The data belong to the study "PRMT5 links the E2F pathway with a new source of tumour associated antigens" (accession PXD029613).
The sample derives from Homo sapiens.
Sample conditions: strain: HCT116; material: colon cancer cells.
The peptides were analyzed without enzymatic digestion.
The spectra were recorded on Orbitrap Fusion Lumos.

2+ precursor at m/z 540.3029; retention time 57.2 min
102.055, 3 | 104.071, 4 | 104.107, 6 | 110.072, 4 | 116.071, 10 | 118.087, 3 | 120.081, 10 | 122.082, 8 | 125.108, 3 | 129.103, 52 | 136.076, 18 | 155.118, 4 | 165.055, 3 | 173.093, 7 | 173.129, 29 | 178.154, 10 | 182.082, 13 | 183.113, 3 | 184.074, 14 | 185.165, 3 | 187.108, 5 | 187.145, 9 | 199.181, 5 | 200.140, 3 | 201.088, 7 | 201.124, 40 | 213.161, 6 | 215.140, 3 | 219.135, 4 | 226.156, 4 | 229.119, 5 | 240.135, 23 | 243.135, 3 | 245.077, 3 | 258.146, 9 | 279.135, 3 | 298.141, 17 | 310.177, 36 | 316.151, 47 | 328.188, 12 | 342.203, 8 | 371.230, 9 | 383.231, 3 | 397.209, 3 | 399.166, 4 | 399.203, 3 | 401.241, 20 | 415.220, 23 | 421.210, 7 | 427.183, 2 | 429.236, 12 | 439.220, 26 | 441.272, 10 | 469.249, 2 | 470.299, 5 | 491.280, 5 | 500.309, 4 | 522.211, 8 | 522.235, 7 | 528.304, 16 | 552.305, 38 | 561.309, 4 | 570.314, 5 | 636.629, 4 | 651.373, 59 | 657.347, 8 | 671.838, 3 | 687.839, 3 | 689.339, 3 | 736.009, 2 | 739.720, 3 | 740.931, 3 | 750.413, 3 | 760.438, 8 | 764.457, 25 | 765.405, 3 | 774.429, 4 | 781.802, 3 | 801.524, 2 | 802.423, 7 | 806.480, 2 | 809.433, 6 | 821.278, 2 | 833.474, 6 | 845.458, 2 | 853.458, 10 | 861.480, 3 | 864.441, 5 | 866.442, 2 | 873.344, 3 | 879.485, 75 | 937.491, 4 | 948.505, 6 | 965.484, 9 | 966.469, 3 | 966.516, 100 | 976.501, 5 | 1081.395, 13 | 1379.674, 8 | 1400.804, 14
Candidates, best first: {"LSDIVIEKY": "confident"}
Mass error: +0.2 ppm
Matched intensity: 65%
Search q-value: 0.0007
Protein: WD repeat-containing protein 27 (WDR27, A2RRH5)
Organism: Homo sapiens
Measured neutral mass: 1078.591 Da
Order not fixed by the main ion series: none
Interpreted peaks: 102.055 -> immonium E | 136.076 -> immonium Y | 173.129 -> a2 | 182.082 -> y1 | 183.113 -> b2-H2O | 185.165 -> int IV-CO | 201.124 -> b2 | 213.161 -> int IV | 215.140 -> int IE-CO | 229.119 -> int DI | 240.135 -> int EK-H2O | 243.135 -> int IE | 258.146 -> int EK | 298.141 -> b3-H2O | 310.177 -> y2 | 316.151 -> b3 | 328.188 -> int DIV | 342.203 -> int VIE | 371.230 -> int IEK | 401.241 -> a4 | 415.220 -> int SDIV | 421.210 -> y3-H2O | 429.236 -> b4 | 439.220 -> y3 | 441.272 -> int DIVI | 470.299 -> int VIEK | 500.309 -> a5 | 528.304 -> b5 | 552.305 -> y4 | 651.373 -> y5 | 764.457 -> y6 | 861.480 -> y7-H2O | 879.485 -> y7 | 948.505 -> y8-H2O | 966.516 -> y8
Looks chimeric with: AEANFRIYP, charge 2, m/z 540.78; its peaks: 116.071 -> y1 | 201.088 -> b2 | 279.135 -> y2 | 689.339 -> b6 | 802.423 -> b7 | 809.433 -> y6 | 965.484 -> b8